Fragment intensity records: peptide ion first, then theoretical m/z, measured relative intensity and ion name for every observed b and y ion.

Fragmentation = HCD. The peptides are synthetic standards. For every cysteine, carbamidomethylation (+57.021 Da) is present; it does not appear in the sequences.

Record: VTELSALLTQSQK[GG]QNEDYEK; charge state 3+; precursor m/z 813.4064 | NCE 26
147.113[0.150] <y1>
201.123[0.710] <b2>
276.155[0.150] <y2>
330.166[0.520] <b3>
439.219[0.210] <y3>
443.250[0.150] <b4>
530.282[0.070] <b5>
554.246[0.190] <y4>
584.267[0.070] <y8^2>
601.319[0.100] <b6>
648.297[0.030] <y9^2>
683.288[0.130] <y5>
691.813[0.160] <y10^2>
714.403[0.100] <b7>
755.842[0.110] <y11^2>
797.331[0.350] <y6>
806.366[0.560] <y12^2>
827.487[0.040] <b8>
862.908[0.590] <y13^2>
919.450[0.450] <y14^2>
925.390[0.270] <y7>
954.969[0.380] <y15^2>
998.485[1.000] <y16^2>
1055.027[0.380] <y17^2>
1119.548[0.490] <y18^2>
1167.528[0.230] <y8>
1170.072[0.230] <y19^2>
1295.586[0.120] <y9>
1382.618[0.340] <y10>
1510.677[0.120] <y11>
1611.724[0.180] <y12>
1724.809[0.030] <y13>

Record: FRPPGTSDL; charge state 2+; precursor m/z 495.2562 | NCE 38
132.102[0.913] <y1>
247.129[0.500] <y2>
278.156[0.043] <b5^2>
304.177[1.000] <b2>
328.679[0.043] <b6^2>
334.161[0.022] <y3>
401.230[0.152] <b3>
555.304[0.326] <b5>
589.283[0.196] <y6>
656.352[0.239] <b6>
686.336[0.326] <y7>
743.383[0.174] <b7>
842.437[0.065] <y8>
858.410[0.935] <b8>

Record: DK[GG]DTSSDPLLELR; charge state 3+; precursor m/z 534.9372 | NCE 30
175.119[0.080] <y1>
265.668[0.030] <y4^2>
288.203[0.220] <y2>
331.143[0.010] <b5^2>
358.172[0.110] <b2>
370.737[0.750] <y6^2>
417.246[0.350] <y3>
428.250[0.030] <y7^2>
432.173[0.050] <b7^2>
473.199[0.080] <b3>
480.699[0.100] <b8^2>
530.330[1.000] <y4>
537.241[0.010] <b9^2>
574.247[0.080] <b4>
643.414[0.360] <y5>
661.279[0.070] <b5>
740.466[0.660] <y6>
748.311[0.050] <b6>
855.493[0.050] <y7>
863.338[0.430] <b7>
942.525[0.020] <y8>
960.391[0.030] <b8>
1029.557[0.010] <y9>
1073.475[0.070] <b9>

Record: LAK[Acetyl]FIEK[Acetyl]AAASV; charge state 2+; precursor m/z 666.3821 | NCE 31
118.086[0.110] <y1>
185.128[0.030] <b2>
205.118[0.630] <y2>
276.155[0.080] <y3>
355.234[0.350] <b3>
418.230[0.020] <y5>
457.771[1.000] <b7^2>
493.289[0.470] <b8^2>
502.302[0.190] <b4>
528.808[0.060] <b9^2>
615.386[0.170] <b5>
744.429[0.240] <b6>
914.535[0.260] <b7>
985.572[0.220] <b8>
1056.609[0.080] <b9>

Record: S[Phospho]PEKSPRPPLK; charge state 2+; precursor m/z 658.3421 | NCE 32
147.113[0.060] <y1>
265.058[0.050] <b2>
357.250[0.010] <y3>
394.101[0.090] <b3>
397.748[0.030] <y7^2>
454.302[0.190] <y4>
461.795[0.430] <y8^2>
522.196[0.020] <b4>
526.317[0.140] <y9^2>
528.747[0.010] <b9^2>
574.843[0.620] <y10^2>
585.289[0.050] <b10^2>
707.456[0.600] <y6>
794.488[0.820] <y7>
862.382[0.040] <b7>
922.583[1.000] <y8>
1051.626[0.070] <y9>
1169.571[0.010] <b10>

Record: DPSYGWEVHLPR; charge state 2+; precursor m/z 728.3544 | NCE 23
213.087[0.020] <b2>
272.172[0.170] <y2>
300.119[0.050] <b3>
385.256[0.080] <y3>
463.182[0.020] <b4>
497.267[0.030] <y8^2>
520.204[0.040] <b5>
522.315[0.080] <y4>
578.799[0.080] <y9^2>
621.383[0.060] <y5>
622.315[0.140] <y10^2>
670.841[1.000] <y11^2>
706.283[0.040] <b6>
750.426[0.080] <y6>
835.326[0.030] <b7>
934.394[0.040] <b8>
936.505[0.050] <y7>
993.526[0.180] <y8>
1071.453[0.040] <b9>
1156.590[0.040] <y9>
1184.537[0.070] <b10>
1243.622[0.030] <y10>

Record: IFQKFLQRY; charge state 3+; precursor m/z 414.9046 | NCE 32
182.081[0.080] <y1>
261.160[0.030] <b2>
338.182[0.080] <y2>
427.748[0.150] <y6^2>
466.241[0.310] <y3>
491.777[0.040] <y7^2>
565.311[0.090] <y8^2>
579.325[0.490] <y4>
726.393[1.000] <y5>
854.488[0.670] <y6>
982.547[0.040] <y7>

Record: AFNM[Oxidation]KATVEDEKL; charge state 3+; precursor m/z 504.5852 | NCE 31
132.102[0.360] <y1>
219.113[0.250] <b2>
260.197[0.200] <y2>
389.239[0.220] <y3>
390.689[0.040] <b7^2>
504.266[1.000] <y4>
590.300[0.220] <y10^2>
633.309[0.380] <y5>
647.321[0.590] <y11^2>
679.323[0.080] <b6>
720.856[0.090] <y12^2>
732.377[0.180] <y6>
780.371[0.110] <b7>
833.425[0.140] <y7>
904.462[0.090] <y8>
1032.557[0.090] <y9>